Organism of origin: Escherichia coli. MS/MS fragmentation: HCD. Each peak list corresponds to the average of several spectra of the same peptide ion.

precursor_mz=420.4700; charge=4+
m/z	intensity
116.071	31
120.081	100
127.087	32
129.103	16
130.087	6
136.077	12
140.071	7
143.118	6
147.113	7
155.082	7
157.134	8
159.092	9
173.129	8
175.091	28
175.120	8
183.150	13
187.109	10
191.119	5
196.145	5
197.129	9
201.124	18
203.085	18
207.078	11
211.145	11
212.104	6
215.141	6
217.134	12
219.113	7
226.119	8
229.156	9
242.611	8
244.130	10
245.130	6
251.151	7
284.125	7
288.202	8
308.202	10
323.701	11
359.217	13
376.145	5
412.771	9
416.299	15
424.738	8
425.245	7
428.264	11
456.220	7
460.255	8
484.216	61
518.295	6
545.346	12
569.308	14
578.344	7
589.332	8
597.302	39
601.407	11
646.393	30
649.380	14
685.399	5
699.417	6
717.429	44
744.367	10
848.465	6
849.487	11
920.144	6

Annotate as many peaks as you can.
147.113 y1
416.299 y3
545.346 y4
646.393 y5
323.701 y5++
717.429 y6
359.217 y6++
484.216 b4
242.611 b4++
597.302 b5
744.367 b6
129.103 y1-H2O
130.087 y1-NH3
699.417 y6-H2O
589.332 y10-H2O++
456.220 a4
569.308 a5
191.119 FA-CO internal
219.113 FA internal
120.081 imm F

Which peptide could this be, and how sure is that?
E(pyro)TDRLFAM(ox)ATELRK 0.99

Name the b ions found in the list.
b4, b5 and b6.

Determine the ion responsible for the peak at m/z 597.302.
Peak at m/z 597.302, assigned b5: the first 5 residues (ETDRL), charge 1+.

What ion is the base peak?
The ion imm F accounts for m/z 120.081: the immonium ion of phenylalanine.